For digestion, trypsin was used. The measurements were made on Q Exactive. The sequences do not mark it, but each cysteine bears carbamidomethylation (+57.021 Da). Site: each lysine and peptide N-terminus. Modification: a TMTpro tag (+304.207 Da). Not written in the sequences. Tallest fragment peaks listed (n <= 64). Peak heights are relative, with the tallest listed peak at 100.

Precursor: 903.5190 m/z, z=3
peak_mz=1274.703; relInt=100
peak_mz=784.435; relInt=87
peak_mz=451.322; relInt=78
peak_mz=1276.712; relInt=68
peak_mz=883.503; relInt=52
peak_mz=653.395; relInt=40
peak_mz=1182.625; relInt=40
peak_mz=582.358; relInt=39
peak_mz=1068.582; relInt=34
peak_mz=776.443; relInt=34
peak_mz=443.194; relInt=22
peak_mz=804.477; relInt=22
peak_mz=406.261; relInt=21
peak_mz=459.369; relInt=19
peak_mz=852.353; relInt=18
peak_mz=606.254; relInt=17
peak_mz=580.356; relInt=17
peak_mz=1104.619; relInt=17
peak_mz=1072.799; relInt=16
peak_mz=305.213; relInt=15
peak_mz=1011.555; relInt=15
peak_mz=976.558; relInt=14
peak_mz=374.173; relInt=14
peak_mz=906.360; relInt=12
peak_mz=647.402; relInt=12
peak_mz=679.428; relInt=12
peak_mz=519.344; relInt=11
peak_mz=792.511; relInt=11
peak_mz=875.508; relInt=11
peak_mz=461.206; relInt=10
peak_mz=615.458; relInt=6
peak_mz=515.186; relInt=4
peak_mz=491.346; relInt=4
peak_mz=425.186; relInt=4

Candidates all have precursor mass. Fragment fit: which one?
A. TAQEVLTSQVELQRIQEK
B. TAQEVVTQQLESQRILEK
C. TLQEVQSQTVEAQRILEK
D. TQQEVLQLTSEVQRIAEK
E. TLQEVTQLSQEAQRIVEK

Select E (TLQEVTQLSQEAQRIVEK). Matching b and y ions: 3 for A, 3 for B, 7 for C, 3 for D and 11 for E.

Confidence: very strong, 99%
Peak annotations:
ion	m/z
tag ion	305.213
b1	406.261
y1	451.322
a2	491.346
b2	519.344
y2	580.356
b3	647.402
y3	679.428
b4	776.443
y4	792.511
b5	875.508
b6	976.558
b7	1104.619